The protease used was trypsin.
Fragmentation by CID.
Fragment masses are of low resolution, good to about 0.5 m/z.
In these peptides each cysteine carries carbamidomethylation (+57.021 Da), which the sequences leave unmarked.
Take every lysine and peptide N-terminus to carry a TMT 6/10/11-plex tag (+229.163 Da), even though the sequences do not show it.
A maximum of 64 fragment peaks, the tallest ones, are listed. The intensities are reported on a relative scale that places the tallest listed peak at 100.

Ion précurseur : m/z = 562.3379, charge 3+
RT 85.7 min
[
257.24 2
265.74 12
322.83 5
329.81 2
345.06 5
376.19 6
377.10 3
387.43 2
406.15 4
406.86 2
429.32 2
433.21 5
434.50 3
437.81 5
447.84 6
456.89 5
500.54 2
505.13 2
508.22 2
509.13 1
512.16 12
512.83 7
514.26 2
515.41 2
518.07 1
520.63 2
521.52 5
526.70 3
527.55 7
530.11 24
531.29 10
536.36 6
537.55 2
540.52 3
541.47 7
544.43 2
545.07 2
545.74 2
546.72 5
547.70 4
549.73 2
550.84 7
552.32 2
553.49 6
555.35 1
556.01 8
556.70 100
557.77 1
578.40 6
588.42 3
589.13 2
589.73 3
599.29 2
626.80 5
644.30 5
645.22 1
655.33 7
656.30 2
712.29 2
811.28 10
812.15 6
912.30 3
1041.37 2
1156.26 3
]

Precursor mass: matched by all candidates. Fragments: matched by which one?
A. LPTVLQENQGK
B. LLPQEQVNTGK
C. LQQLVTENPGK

Selected: C, LQQLVTENPGK. b and y ion matches: 3 for A, 4 for B and 13 for C.

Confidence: 99%
Assignments: 265.74 = y3(2+); 376.19 = y1; 406.15 = b5(2+); 433.21 = y2; 437.81 = y6(2+); 456.89 = b6(2+); 512.16 = b7-H2O(2+) or y3-H2O; 530.11 = y3; 531.29 = y3+i; 556.70 = parent-H2O(3+); 578.40 = b8(2+); 599.29 = b3; 626.80 = b9(2+); 644.30 = y4; 645.22 = y4+i; 655.33 = b10(2+); 712.29 = b4; 811.28 = b5; 812.15 = b5+i